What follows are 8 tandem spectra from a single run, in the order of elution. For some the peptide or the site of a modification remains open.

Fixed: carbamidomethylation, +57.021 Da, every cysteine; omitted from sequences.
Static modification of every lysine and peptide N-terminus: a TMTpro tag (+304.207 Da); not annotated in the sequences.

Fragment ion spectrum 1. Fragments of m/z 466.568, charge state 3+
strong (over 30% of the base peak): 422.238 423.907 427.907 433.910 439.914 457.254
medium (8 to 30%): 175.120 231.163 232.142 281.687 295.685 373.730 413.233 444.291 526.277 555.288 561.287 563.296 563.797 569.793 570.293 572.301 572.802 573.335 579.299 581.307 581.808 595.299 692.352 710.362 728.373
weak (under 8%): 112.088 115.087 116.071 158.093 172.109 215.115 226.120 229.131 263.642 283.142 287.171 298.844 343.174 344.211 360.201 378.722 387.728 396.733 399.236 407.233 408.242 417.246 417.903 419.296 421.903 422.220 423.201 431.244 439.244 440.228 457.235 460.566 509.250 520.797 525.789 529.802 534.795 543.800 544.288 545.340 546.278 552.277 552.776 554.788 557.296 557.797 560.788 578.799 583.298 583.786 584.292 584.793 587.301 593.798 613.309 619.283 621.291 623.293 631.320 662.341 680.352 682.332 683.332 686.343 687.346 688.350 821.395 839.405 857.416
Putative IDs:
- REPSS[Phospho]PQGR [probable, 95%]
Modifications: phosphorylation on S5; Monoisotopic mass: 1396.6785 Da; Protein match: MAP kinase-activating death domain protein (Madd, Q80U28); Order not fixed by the main ion series: none
Interpreted peaks:
immonium R-17	112.088
y1-17	158.093
y1	175.120
y2-17	215.115
y4^2	229.131
b1^2	231.163
y2	232.142
y5-98^2	263.642
internal-PQG	283.142
b2-17^2	287.171
b2^2	295.685
y3-17	343.174
b3^2	344.211
y3	360.201
b4-18^2	378.722
b4^2	387.728
b5-98^2	422.238
parent-98^3	433.910
y4-18	439.244
y4-17	440.228
y4	457.254
parent-18^3	460.566
y5-98	526.277
b7-98^2	534.795
b2-17	573.335
b7^2	583.786
b7^2 iso1	584.292
b7^2 iso2	584.793
y6-98	613.309
y7-98	710.362
y8-98	839.405

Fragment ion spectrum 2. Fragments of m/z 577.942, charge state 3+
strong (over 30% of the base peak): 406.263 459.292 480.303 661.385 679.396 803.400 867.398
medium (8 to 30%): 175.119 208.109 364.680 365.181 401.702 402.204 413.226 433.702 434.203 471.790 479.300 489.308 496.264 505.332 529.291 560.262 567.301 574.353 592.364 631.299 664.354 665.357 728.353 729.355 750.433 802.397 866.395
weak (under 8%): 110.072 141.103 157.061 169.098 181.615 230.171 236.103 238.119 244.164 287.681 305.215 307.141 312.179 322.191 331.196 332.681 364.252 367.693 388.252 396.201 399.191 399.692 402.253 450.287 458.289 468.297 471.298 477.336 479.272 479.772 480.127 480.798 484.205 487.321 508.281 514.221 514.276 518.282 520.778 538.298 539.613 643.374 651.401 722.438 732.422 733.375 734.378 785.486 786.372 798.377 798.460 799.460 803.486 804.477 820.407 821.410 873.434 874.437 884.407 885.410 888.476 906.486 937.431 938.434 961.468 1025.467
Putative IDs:
- TVSSASS[Phospho]PAM[Oxidation]THR [probable, 95%]
Modifications: phosphorylation on S7 and oxidation on M10; Monoisotopic mass: 1730.7983 Da; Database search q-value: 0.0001; Protein match: Anion exchange protein (Slc4a4, A7E1Z5); Order not fixed by the main ion series: S6-S7
Interpreted peaks:
immonium H	110.072
y1	175.119
intact tag	305.215
y2	312.179
y6-64^2	332.681
y6^2	364.680
y3-17	396.201
y7-98^2	399.191
b1	406.263
y3	413.226
a2	477.336
b2-18	487.321
y4-64	496.264
b2	505.332
y4	560.262
y5-64	567.301
b3-18	574.353
b3	592.364
y5	631.299
a4	651.401
b4-18	661.385
y6-64	664.354
b4	679.396
a5	722.438
y6	728.353
b5-18	732.422
b5	750.433
y8-98	884.407
b7-98	906.486

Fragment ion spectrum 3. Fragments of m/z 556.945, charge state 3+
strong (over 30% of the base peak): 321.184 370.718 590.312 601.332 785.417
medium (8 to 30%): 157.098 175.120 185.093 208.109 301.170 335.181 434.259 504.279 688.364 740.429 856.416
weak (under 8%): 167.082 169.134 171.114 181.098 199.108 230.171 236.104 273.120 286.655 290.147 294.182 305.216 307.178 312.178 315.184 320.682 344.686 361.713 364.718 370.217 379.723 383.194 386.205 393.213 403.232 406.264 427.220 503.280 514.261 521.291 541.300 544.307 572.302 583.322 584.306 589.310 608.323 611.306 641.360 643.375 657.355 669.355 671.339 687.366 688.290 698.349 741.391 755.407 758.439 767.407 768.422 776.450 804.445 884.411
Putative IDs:
- ESS[Phospho]PVPSPTLDR [secure, 98%]
Modifications: phosphorylation on S3; Monoisotopic mass: 1667.8092 Da; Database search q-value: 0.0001; Protein match: Spectrin beta chain, non-erythrocytic 1 (Sptbn1, Q62261); Order not fixed by the main ion series: P4-V5
Interpreted peaks:
internal-PS-28	157.098
internal-PS-18	167.082
internal-PT-28	171.114
y1	175.120
internal-PT-18	181.098
internal-PS	185.093
internal-PT	199.108
y2-17	273.120
y2	290.147
internal-PVP	294.182
y5^2	301.170
intact tag	305.216
y6^2	344.686
internal-PSPT	383.194
y3-17	386.205
y7^2	393.213
y3	403.232
a1	406.264
internal-PTLD	427.220
b1	434.259
b2-18	503.280
y4	504.279
b2	521.291
y5-18	583.322
y5-17	584.306
b3-98	590.312
y5	601.332
internal-PSPTLD	611.306
y6-17	671.339
b4-98	687.366
b3	688.290
y6	688.364
y7-18	767.407
y7	785.417
a5	856.416
b5	884.411

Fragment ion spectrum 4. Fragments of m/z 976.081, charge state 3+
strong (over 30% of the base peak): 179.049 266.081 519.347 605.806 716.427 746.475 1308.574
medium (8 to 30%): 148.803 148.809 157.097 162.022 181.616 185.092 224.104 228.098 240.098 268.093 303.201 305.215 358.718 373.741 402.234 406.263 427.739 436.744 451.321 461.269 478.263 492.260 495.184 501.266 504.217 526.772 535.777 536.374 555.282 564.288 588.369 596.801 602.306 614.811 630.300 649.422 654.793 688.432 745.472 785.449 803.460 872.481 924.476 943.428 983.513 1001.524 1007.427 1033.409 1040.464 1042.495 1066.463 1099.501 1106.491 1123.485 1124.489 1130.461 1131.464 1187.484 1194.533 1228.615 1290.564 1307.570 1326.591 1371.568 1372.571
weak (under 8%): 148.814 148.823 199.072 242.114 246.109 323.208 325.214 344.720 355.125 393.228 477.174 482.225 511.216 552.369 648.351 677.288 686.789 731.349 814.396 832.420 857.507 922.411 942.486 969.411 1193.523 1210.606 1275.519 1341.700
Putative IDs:
- TLS[Phospho]QSS[Phospho]ESGTLPSGPPGHTM[Oxidation]EVSC [favoured, 70%]
- TLS[Phospho]QSSES[Phospho]GTLPSGPPGHTM[Oxidation]EVSC [outside chance, 15%]
- TLS[Phospho]QSSESGT[Phospho]LPSGPPGHTM[Oxidation]EVSC [outside chance, 10%]
Protein match: Protein NDRG2 (Ndrg2, Q9QYG0)
Interpreted peaks under the best match:
y1	179.049
internal-PSG-18	224.104
internal-SGT-18	228.098
internal-PSG	242.114
internal-SGT	246.109
y2	266.081
intact tag	305.215
b1	406.263
b2	519.347
b3-98	588.369
y13-18^2	677.288
b4-98	716.427
b5-98	803.460
parent-98^3	943.428
y9-64	969.411
y9	1033.409
y10-64	1066.463
b7-98	1099.501
y11-64	1123.485
y11-64 iso1	1124.489
y10	1130.461
y10 iso1	1131.464
y11	1187.484
y13-64	1307.570
y13-64 iso1	1308.574
y13	1371.568
y13 iso1	1372.571

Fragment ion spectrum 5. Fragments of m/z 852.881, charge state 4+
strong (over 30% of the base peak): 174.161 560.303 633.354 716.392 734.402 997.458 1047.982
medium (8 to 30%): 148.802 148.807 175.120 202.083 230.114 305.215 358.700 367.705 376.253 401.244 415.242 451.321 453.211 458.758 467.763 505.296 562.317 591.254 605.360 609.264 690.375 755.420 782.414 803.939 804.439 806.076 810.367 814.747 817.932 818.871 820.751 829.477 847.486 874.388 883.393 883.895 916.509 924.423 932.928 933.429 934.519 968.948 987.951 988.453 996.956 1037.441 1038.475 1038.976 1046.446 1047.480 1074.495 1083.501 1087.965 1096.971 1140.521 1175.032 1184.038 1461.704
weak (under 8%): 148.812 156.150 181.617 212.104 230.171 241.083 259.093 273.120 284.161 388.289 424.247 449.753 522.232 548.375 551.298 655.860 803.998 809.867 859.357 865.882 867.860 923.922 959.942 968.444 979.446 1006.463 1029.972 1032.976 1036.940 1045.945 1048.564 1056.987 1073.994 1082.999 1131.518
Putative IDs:
- AEGATLSNATGAVESTSQAGDRGS[Phospho]VSS[Phospho]YDR [outside chance, 35%]
- AEGATLSNATGAVES[Phospho]TSQAGDRGSVSS[Phospho]YDR [outside chance, 10%]
- AEGATLSNATGAVESTS[Phospho]QAGDRGSVSS[Phospho]YDR [outside chance, 10%]
- AEGATLSNATGAVESTSQAGDRGSVS[Phospho]S[Phospho]YDR [outside chance, 5%]
Interpreted peaks under the best match:
y1	175.120
internal-GAT-18	212.104
internal-GAT	230.114
y2-17	273.120
intact tag	305.215
b1	376.253
y3	453.211
b2	505.296
y4-98	522.232
b3	562.317
a4	605.360
y5-98	609.264
b4	633.354
b5-18	716.392
b5	734.402
b6-18	829.477
b6	847.486
y16-98^2	867.860
b7-18	916.509
b7	934.519
y20-98^2	1045.945
y20-98^2 iso1	1046.446
b8	1048.564

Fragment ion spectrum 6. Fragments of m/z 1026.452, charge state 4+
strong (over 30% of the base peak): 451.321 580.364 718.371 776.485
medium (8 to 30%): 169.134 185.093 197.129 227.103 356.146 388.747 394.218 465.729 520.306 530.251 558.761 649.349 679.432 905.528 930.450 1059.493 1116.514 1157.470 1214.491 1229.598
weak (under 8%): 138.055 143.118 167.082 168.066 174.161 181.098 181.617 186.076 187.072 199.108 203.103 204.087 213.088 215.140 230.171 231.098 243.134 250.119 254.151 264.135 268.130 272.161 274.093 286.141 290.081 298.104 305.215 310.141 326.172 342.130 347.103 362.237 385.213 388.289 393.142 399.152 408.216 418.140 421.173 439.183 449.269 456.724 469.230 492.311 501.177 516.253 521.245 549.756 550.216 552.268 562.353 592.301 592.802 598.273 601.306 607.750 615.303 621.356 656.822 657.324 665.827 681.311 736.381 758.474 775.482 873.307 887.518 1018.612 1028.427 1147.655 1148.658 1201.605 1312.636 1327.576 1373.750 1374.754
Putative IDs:
- GSAES[Phospho]PDEGITTTEGEGECEQT[Phospho]PEELEPVEK [favoured, 70%]
- GSAES[Phospho]PDEGITTT[Phospho]EGEGECEQTPEELEPVEK [outside chance, 15%]
- GSAES[Phospho]PDEGITT[Phospho]TEGEGECEQTPEELEPVEK [outside chance, 10%]
Protein match: Microtubule-associated protein 1B (Map1b, P14873)
Interpreted peaks under the best match:
internal-PV-28	169.134
internal-PD-28	185.093
internal-EG	187.072
internal-PV	197.129
internal-PE-28	199.108
internal-TT	203.103
internal-PD	213.088
internal-IT	215.140
internal-PE	227.103
internal-TE	231.098
internal-EL	243.134
internal-GIT-18	254.151
internal-GIT	272.161
internal-EC	290.081
intact tag	305.215
internal-EPV	326.172
internal-PDE	342.130
internal-GEC	347.103
internal-PEE	356.146
b1	362.237
y4^2	388.747
internal-PDEG	399.152
internal-CEQ	418.140
b2	449.269
y1	451.321
internal-PEEL	469.230
a3	492.311
b3	520.306
y2-18	562.353
y2	580.364
internal-PEELE	598.273
a4	621.356
b4	649.349
y3	679.432
b5-98	718.371
y4-18	758.474
y4	776.485
y5-18	887.518
y5	905.528
b7-98	930.450
y6	1018.612
b7	1028.427
b8-98	1059.493
b9-98	1116.514
y7	1147.655
y7 iso1	1148.658
b8	1157.470
b9	1214.491
b10-98	1229.598
b10	1327.576
y9	1373.750
y9 iso1	1374.754

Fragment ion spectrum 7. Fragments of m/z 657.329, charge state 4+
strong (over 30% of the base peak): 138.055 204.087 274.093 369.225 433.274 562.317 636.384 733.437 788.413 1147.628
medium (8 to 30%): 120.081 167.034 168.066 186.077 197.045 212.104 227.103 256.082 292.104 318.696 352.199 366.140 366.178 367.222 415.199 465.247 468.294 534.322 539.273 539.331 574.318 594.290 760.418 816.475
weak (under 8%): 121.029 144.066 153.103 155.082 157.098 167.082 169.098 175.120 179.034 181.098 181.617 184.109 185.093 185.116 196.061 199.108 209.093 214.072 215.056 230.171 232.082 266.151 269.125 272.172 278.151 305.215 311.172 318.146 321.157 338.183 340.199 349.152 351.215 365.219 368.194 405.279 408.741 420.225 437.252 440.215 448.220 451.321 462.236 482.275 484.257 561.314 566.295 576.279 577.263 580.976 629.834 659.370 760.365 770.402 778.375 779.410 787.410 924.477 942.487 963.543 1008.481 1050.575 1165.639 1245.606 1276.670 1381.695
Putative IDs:
- QEPEPGPNVEPSFT[Phospho]PPAVPPR [secure, 99%]
Modifications: phosphorylation on T14; Monoisotopic mass: 2625.2801 Da; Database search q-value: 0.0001; Protein match: Microtubule-associated protein 1A (Map1a, Q9QYR6); Order not fixed by the main ion series: P5-G6, P7-E10, P11-T14
Interpreted peaks:
immonium F	120.081
internal-PG	155.082
internal-PS-28	157.098
internal-PS-18	167.082
internal-PA	169.098
y1	175.120
internal-PN-28	184.109
internal-PS	185.093
y3^2	185.116
internal-EP-28	199.108
internal-EP-18	209.093
internal-PN	212.104
internal-EP	227.103
internal-PPA	266.151
internal-GPN	269.125
y2	272.172
intact tag	305.215
internal-PNV	311.172
y6^2	318.696
y3-18	351.215
y3-17	352.199
internal-PPAV	365.219
internal-PGPN	366.178
y7^2	367.222
internal-GPNV	368.194
y3	369.225
a1	405.279
y8-98^2	408.741
b1	433.274
internal-PNVE	440.215
internal-PGPNV	465.247
y4	468.294
y9-98^2	482.275
a2	534.322
y5	539.331
b2	562.317
y11-98^2	574.318
internal-PGPNVE	594.290
y6	636.384
b3	659.370
y7	733.437
a4	760.418
b4-18	770.402
b4	788.413
y8-98	816.475
b6-18	924.477
b6	942.487
y9-98	963.543
y10-98	1050.575
y11-98	1147.628
y11	1245.606
y12-98	1276.670
b10	1381.695

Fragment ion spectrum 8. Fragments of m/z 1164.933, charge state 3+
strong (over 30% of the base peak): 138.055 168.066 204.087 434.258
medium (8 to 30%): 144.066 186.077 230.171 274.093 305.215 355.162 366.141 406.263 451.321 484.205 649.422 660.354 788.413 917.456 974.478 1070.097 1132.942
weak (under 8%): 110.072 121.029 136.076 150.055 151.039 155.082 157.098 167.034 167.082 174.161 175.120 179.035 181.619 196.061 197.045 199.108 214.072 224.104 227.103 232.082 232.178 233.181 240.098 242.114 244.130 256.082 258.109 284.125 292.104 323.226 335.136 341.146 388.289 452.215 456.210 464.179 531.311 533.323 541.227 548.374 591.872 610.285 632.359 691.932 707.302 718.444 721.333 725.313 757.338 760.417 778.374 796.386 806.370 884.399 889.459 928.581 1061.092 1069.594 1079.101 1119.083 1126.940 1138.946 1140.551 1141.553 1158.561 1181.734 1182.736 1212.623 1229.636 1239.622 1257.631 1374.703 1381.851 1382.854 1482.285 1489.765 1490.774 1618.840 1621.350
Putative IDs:
- EPEQEGPSVPGEGSTVESLPRPLS[Phospho]PTK [secure, 98%]
Modifications: phosphorylation on S24; Monoisotopic mass: 3491.7682 Da; Protein match: Apoptosis-stimulating of p53 protein 1 (Ppp1r13b, Q62415); Order not fixed by the main ion series: P7-S8, P10-S24, P25-T26
Interpreted peaks:
internal-GPS-18	224.104
internal-GPS	242.114
internal-EGP	284.125
intact tag	305.215
internal-PGEG	341.146
internal-PEQ	355.162
a1	406.263
b1	434.258
y1	451.321
internal-PEQE	484.205
b2	531.311
internal-PEQEG	541.227
a3	632.359
y3	649.422
b3	660.354
y4-98	718.444
a4	760.417
b4	788.413
a5	889.459
b5	917.456
y6-98	928.581
b6	974.478
y18-98^2	1069.594
b8-18	1140.551
b8-18 iso1	1141.553
b8	1158.561
y8-98	1181.734
y8-98 iso1	1182.736
a9	1229.636
b9-18	1239.622
b9	1257.631
y10-98	1381.851
y10-98 iso1	1382.854

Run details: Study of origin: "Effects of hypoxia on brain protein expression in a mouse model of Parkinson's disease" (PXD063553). The material is from Mus musculus. The study tests whether chronic continuous hypoxia (11% oxygen) prevents neurodegeneration in a mouse Parkinson's disease model made by intrastriatal injection of alpha-synuclein preformed fibrils, with alpha-synuclein monomer as the control. Substantia nigra proteomes and phosphoproteomes from four groups (monomer or fibril injection, each under normoxia or hypoxia) were quantified by TMTpro multiplexing. Experimental condition: strain: C57BL/6J; material: substantia nigra; extract: phosphopeptide enrichment (Fe-NTA); method: TMTpro multiplex, Orbitrap LC-MS/MS; mixed conditions: alpha-synuclein monomer or preformed fibril injection, normoxia (21% oxygen) or hypoxia (11% oxygen). Digestion: trypsin. Fragmented using HCD.